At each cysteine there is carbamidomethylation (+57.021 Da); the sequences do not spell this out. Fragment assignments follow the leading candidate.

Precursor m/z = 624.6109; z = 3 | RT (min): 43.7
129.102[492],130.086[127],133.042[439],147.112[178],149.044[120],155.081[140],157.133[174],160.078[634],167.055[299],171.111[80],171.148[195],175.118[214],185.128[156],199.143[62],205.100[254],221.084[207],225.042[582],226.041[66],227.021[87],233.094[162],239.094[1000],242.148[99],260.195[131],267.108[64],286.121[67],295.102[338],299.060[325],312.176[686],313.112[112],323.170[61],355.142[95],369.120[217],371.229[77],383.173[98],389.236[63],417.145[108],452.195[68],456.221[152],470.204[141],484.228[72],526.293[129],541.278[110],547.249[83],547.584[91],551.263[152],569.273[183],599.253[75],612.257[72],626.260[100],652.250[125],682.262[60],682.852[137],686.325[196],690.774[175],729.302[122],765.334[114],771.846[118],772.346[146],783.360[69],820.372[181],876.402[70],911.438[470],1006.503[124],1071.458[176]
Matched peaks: 129.102 (y1-H2O) | 130.086 (y1-NH3) | 133.042 (C(cam) immonium) | 147.112 (y1) | 205.100 (a2) | 233.094 (b2) | 260.195 (y2) | 286.121 (int PGM) | 371.229 (y3-H2O) | 383.173 (int PPGM) | 389.236 (y3) | 456.221 (y7++) | 470.204 (int PPGMS) | 484.228 (b5) | 526.293 (y4) | 547.249 (y14+++) | 547.584 (y14+++ isotope) | 569.273 (int PPGMSV) | 652.250 (int PQCHE) | 686.325 (y5) | 765.334 (int PQCHEL) | 771.846 (y13++) | 772.346 (y13++ isotope) | 783.360 (b8-H2O) | 820.372 (y14++) | 911.438 (y7) | 1071.458 (y8)
Putative IDs: {"MTPPGMSVCPQCHELK": "secure"}
Calculated monoisotopic mass: 1870.8198 Da
Precursor error: -4.8 ppm
Bonds covered: 10 of 15
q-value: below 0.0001
Order not shown by the fragments: M1-T2, P4-G5, M6-V8, P10-Q11

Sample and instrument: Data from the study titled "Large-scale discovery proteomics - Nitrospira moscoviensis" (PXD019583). Derived from Nitrospira moscoviensis. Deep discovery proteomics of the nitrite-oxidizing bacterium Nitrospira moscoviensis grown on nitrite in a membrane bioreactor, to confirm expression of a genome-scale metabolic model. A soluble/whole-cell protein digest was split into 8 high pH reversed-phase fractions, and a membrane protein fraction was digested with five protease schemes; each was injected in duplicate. Sample conditions: run type: fraction series; strain: M-1; genome: NZ_CP011801.1; material: cells; medium: NOB mineral salts medium with nitrite; setting: membrane bioreactor, steady state; extract: soluble protein fraction, high pH reversed-phase fractionated; fraction: high pH fraction 6. The protease used was trypsin. Data acquired on Q Exactive.